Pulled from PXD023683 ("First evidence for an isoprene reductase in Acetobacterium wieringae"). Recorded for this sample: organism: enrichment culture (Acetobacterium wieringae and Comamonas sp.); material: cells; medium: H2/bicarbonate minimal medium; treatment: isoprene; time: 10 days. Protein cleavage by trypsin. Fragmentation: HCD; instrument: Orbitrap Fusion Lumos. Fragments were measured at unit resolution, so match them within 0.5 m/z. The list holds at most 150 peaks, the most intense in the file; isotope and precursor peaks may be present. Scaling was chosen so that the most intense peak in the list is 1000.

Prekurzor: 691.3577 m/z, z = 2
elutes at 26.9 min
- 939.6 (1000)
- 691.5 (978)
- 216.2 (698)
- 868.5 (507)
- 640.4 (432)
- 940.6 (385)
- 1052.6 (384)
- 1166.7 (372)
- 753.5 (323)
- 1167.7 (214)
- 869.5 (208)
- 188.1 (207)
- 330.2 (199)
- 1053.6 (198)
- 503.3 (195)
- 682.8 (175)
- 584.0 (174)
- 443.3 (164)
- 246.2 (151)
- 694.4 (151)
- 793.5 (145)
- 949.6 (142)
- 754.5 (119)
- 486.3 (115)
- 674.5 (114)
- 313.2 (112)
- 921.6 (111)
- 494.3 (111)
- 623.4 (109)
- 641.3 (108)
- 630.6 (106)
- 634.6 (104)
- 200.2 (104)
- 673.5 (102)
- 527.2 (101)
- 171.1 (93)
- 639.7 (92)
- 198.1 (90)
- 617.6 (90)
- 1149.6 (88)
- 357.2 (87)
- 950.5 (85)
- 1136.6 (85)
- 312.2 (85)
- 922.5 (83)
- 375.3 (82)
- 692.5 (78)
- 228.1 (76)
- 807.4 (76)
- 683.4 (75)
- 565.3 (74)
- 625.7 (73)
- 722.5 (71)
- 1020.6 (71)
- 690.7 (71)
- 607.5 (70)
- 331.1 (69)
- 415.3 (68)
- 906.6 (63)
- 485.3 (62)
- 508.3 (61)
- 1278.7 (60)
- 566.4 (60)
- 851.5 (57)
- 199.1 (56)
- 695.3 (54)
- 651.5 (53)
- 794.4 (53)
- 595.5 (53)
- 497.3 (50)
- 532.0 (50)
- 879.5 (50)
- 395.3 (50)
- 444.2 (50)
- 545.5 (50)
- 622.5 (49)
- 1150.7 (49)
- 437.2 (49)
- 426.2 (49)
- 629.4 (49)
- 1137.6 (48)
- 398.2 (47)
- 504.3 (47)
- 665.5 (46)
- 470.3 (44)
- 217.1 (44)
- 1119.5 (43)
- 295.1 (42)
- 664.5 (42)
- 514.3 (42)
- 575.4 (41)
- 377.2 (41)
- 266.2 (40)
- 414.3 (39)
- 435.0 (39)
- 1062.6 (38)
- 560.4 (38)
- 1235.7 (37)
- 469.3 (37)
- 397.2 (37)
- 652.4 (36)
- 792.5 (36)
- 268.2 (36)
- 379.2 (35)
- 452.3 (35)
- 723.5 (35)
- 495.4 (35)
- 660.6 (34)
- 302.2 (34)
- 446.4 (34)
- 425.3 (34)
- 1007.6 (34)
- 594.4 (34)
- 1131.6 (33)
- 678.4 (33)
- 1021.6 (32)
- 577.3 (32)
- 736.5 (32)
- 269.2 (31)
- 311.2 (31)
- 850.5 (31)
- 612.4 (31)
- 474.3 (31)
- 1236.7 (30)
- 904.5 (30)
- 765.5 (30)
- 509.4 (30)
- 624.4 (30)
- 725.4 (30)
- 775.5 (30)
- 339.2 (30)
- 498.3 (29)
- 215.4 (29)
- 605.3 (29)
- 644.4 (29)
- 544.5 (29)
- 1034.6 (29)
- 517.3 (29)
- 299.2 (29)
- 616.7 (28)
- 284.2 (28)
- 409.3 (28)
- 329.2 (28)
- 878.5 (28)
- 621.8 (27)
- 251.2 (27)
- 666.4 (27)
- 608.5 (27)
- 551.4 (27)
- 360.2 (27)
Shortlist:
- NTNLADIHQEVK (prob. 0.99)
Mods: none | Formula: C58H96N18O21 | Calculated monoisotopic mass: 1380.6997 Da | Precursor error: +0.8 ppm | Explained intensity: 56% | Cleavages seen: 11 of 11 | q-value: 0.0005 | Measured neutral mass: 1380.701 Da
Fragment ions: [(188.1, "a2"), (198.1, "b2-18"), (216.2, "b2"), (246.2, "y2"), (302.2, "a3"), (312.2, "b3-18"), (313.2, "b3-17"), (330.2, "b3"), (357.2, "y3-18"), (375.3, "y3"), (415.3, "a4"), (425.3, "b4-18"), (426.2, "b4-17"), (443.3, "b4"), (444.2, "b4 iso1"), (485.3, "y4-18"), (486.3, "a5 or y4-17"), (497.3, "b5-17"), (503.3, "y4"), (504.3, "y4 iso1"), (514.3, "b5"), (584.0, "y10(2+)"), (612.4, "b6-17"), (623.4, "y5-17"), (624.4, "y5-17 iso1"), (629.4, "b6"), (634.6, "y11(2+)"), (640.4, "y5"), (641.3, "y5 iso1"), (725.4, "b7-17"), (753.5, "y6"), (754.5, "y6 iso1"), (850.5, "y7-18"), (868.5, "y7"), (869.5, "y7 iso1"), (879.5, "b8"), (921.6, "y8-18"), (939.6, "y8"), (940.6, "y8 iso1"), (1007.6, "b9"), (1052.6, "y9"), (1053.6, "y9 iso1"), (1119.5, "b10-17"), (1136.6, "b10"), (1137.6, "b10 iso1"), (1149.6, "y10-17"), (1150.7, "y10-17 iso1"), (1166.7, "y10"), (1167.7, "y10 iso1"), (1235.7, "b11"), (1236.7, "b11 iso1")]